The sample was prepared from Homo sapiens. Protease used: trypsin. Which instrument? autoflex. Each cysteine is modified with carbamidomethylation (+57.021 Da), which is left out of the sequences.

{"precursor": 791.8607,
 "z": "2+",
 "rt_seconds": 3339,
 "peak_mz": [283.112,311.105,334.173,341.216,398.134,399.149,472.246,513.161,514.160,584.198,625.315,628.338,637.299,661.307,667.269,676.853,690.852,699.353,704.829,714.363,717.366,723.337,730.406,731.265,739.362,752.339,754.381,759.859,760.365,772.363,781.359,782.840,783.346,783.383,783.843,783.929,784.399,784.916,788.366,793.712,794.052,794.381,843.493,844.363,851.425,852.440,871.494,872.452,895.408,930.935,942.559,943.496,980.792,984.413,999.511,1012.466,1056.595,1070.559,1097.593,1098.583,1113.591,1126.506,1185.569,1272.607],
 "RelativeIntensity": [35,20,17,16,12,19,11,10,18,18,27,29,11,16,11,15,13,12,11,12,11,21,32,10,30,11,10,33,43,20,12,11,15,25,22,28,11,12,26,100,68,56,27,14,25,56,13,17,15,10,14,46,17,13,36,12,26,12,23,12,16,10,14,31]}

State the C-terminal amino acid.
It is lysine (K).

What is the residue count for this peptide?
Its length is 13 residues.

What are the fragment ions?
y5	625.315
y6 +N	739.362
y7 +L	852.440
y8 +F	999.511
y9 +A	1070.559
y10 +D	1185.569
y11 +S	1272.607
b2 +M(+15.99)Y	311.105
b3 +S	398.134
b4 +D	513.161
b5 +A	584.198
b6 +F	731.265
b6-CH4SO	667.269
a2	283.112
p-CH4SO++	759.859
p-H2O++	782.840
p-NH3++	783.346
p-CH4SO++ isotope	760.365
p-NH3++ isotope	783.843

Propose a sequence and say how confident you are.
1. M(+15.99)YSDAFLNDSYLK | 0.99